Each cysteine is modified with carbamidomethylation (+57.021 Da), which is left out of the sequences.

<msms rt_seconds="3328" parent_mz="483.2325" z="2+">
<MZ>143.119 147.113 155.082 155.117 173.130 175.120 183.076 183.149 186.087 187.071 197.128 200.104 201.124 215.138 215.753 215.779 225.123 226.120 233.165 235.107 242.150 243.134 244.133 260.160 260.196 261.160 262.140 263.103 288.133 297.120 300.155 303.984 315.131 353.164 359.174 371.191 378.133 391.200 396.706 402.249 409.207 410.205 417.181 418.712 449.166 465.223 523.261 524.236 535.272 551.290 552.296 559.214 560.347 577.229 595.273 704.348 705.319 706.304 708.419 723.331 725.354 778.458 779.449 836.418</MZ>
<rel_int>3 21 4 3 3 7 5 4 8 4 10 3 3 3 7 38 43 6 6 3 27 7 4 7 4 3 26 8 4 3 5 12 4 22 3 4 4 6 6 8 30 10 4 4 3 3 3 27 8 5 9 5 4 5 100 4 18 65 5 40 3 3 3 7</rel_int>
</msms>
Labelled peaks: 595.273 -> y5, 706.304 -> y6-NH3, 225.123 -> b2-H2O, 723.331 -> y6, 409.207 -> y3, 242.150 -> internal LQ, 524.236 -> y4, 262.140 -> y2, 353.164 -> y6-H2O 2+, 147.113 -> y1, 705.319 -> y6-H2O, 263.103 -> internal DF, 243.134 -> b2, 836.418 -> y7, 391.200 -> y3-H2O, 315.131 -> internal QAD, 418.712 -> y7 2+, 187.071 -> internal AD, 378.133 -> internal DFD, 371.191 -> b3, 235.107 -> internal DF-CO, 200.104 -> internal QA, 449.166 -> internal ADFD, 215.138 -> a2
Candidate: [+42.0106]-SLQADFDK (0.99)
PTMs: acetylation on the N-terminus; Elemental formula: C42H64N10O16; Bond coverage: 7 of 7; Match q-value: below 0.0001; Protein: Acyl-CoA-binding domain-containing protein 7 (ACBD7, Q3SZF0); Position in protein: 2-9

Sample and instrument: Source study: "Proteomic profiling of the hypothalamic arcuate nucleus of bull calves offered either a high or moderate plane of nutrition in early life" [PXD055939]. Taxonomy: Bos taurus. The peptides come from proteins digested with trypsin. Instrument = Q Exactive HF; fragmentation = HCD.